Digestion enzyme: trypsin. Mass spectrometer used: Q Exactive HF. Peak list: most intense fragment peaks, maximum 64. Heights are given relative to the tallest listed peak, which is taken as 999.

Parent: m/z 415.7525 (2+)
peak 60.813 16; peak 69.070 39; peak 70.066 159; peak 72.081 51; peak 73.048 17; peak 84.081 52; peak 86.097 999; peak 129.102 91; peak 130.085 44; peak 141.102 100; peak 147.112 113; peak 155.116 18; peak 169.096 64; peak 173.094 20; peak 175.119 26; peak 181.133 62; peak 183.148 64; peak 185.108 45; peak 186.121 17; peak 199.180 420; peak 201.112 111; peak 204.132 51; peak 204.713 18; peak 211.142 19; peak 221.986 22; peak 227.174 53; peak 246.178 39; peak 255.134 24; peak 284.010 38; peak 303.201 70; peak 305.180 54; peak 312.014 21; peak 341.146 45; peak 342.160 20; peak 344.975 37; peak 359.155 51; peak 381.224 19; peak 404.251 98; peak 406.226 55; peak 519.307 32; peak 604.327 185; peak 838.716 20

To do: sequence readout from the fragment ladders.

The precursor ion (m/z 415.7525, charge 2+) has a neutral mass of 829.490 Da.

y series, reading in from the C-terminus, initial value water plus a proton (19.018):
y1 147.112: +128.094 = K
y2 246.178: +99.066 = V
y3 303.201: +57.023 = G
y4 404.251: +101.050 = T
y6 604.327: +200.076 = a gap that fits A + E (order open)
What remains between the final y ion and the whole peptide (MH+)? 226.17 = possibly L/I + L/I

Putting the steps together: [226.17][200.076]TGVK. This is not a full sequence.

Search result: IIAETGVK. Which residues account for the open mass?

Gap 226.17 -> II (226.168)
Gap 200.076 -> AE (200.080)
Whole peptide: calculated 829.491 Da, measured 829.490.

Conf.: 99%
Peak labels: imm. V = 72.081, imm. K-NH3 = 84.081, imm. L/I = 86.097, y1-H2O = 129.102, y1-NH3 = 130.085, y1 = 147.112, a2 = 199.180, b2 = 227.174, y2 = 246.178, y3 = 303.201, int AETG = 359.155, y4 = 404.251, y6 = 604.327